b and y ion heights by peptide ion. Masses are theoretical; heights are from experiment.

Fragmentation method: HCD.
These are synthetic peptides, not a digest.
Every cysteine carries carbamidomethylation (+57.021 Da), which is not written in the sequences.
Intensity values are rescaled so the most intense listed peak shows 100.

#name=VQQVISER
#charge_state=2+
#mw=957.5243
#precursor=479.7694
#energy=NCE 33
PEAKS
175.119: I = 83 = y1
228.134: I = 34 = b2
304.162: I = 5 = y2
356.193: I = 11 = b3
391.194: I = 27 = y3
430.235: I = 6 = y7^2
504.278: I = 33 = y4
603.346: I = 39 = y5
731.405: I = 100 = y6
859.463: I = 5 = y7

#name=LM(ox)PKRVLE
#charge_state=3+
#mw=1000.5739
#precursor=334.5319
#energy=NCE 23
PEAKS
148.060: I = 15 = y1
261.127: I = 7 = b2
321.691: I = 1 = b5^2
371.235: I = 100 = y6^2
427.768: I = 3 = b7^2
444.752: I = 68 = y7^2
516.314: I = 5 = y4
644.409: I = 9 = y5
741.462: I = 3 = y6

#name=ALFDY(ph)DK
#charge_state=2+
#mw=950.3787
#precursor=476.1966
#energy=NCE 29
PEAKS
147.113: I = 4 = y1
185.128: I = 18 = b2
262.140: I = 3 = y2
384.136: I = 9 = y5^2
440.678: I = 2 = y6^2
505.169: I = 18 = y3
620.196: I = 32 = y4
767.265: I = 100 = y5
880.349: I = 4 = y6

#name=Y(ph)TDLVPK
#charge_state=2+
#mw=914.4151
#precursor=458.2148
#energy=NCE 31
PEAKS
147.113: I = 12 = y1
244.166: I = 100 = y2
343.234: I = 12 = y3
345.085: I = 32 = b2
456.318: I = 3 = y4
460.112: I = 16 = b3
571.345: I = 14 = y5
573.196: I = 4 = b4
672.393: I = 7 = y6

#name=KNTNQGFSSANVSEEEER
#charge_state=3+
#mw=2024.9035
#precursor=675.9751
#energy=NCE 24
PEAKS
175.119: I = 3 = y1
243.145: I = 1 = b2
304.162: I = 3 = y2
322.162: I = 4 = b6^2
344.193: I = 2 = b3
389.664: I = 4 = y6^2
395.696: I = 5 = b7^2
433.204: I = 6 = y3
439.212: I = 8 = b8^2
458.236: I = 1 = b4
496.220: I = 4 = y8^2
518.246: I = 4 = b10^2
531.739: I = 1 = y9^2
562.247: I = 13 = y4
575.268: I = 19 = b11^2
586.294: I = 3 = b5
618.771: I = 2 = y11^2
624.802: I = 30 = b12^2
643.316: I = 9 = b6
668.318: I = 3 = b13^2
691.289: I = 19 = y5
692.305: I = 5 = y12^2
778.321: I = 100 = y6
790.384: I = 11 = b7
877.390: I = 21 = y7
964.448: I = 6 = b9
991.433: I = 20 = y8
1035.485: I = 8 = b10
1062.470: I = 3 = y9
1149.528: I = 10 = b11
1236.534: I = 3 = y11

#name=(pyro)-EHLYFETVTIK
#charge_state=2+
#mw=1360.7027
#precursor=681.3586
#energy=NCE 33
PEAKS
147.113: I = 12 = y1
249.098: I = 100 = b2
260.197: I = 7 = y2
361.245: I = 14 = y3
362.182: I = 51 = b3
460.313: I = 4 = y4
525.246: I = 18 = b4
551.764: I = 2 = b9^2
561.361: I = 7 = y5
672.314: I = 5 = b5
690.403: I = 9 = y6
801.357: I = 5 = b6
837.472: I = 20 = y7
902.404: I = 3 = b7
1000.535: I = 21 = y8
1113.619: I = 8 = y9

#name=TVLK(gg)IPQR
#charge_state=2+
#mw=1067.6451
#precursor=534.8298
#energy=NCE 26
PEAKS
175.119: I = 6 = y1
201.123: I = 43 = b2
303.178: I = 2 = y2
314.207: I = 8 = b3
378.230: I = 7 = y5^2
400.230: I = 72 = y3
434.772: I = 100 = y6^2
484.306: I = 7 = y7^2
513.314: I = 47 = y4
556.345: I = 15 = b4
669.429: I = 22 = b5
755.452: I = 50 = y5
868.536: I = 87 = y6

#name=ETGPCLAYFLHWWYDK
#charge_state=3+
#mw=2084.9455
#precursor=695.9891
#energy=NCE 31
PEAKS
147.113: I = 23 = y1
231.098: I = 12 = b2
262.140: I = 33 = y2
425.203: I = 37 = y3
467.714: I = 29 = y6^2
524.256: I = 13 = y7^2
597.790: I = 24 = y8^2
611.282: I = 34 = y4
679.322: I = 47 = y9^2
714.840: I = 100 = y10^2
771.382: I = 57 = y11^2
797.362: I = 53 = y5
851.398: I = 47 = y12^2
899.924: I = 22 = y13^2
928.435: I = 22 = y14^2
934.421: I = 60 = y6
1047.505: I = 28 = y7
1194.573: I = 22 = y8
1357.636: I = 19 = y9
1428.674: I = 14 = y10

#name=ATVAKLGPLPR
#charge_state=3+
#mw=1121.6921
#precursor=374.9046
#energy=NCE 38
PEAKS
173.092: I = 12 = b2
175.119: I = 12 = y1
241.658: I = 3 = y4^2
272.172: I = 28 = y2
385.256: I = 5 = y3
390.758: I = 7 = y7^2
426.277: I = 2 = y8^2
482.309: I = 24 = y4
539.330: I = 100 = y5
652.414: I = 88 = y6
780.509: I = 14 = y7
851.535: I = 14 = b9

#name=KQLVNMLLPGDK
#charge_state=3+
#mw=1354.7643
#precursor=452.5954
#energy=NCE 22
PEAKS
147.113: I = 1 = y1
208.611: I = 13 = y4^2
262.140: I = 2 = y2
265.153: I = 6 = y5^2
292.182: I = 3 = b5^2
319.161: I = 5 = y3
357.702: I = 8 = b6^2
370.245: I = 3 = b3
387.215: I = 2 = y7^2
414.244: I = 9 = b7^2
416.214: I = 100 = y4
469.313: I = 6 = b4
529.298: I = 63 = y5
583.356: I = 32 = b5
642.382: I = 23 = y6
714.397: I = 55 = b6
773.423: I = 6 = y7
827.481: I = 29 = b7
940.565: I = 4 = b8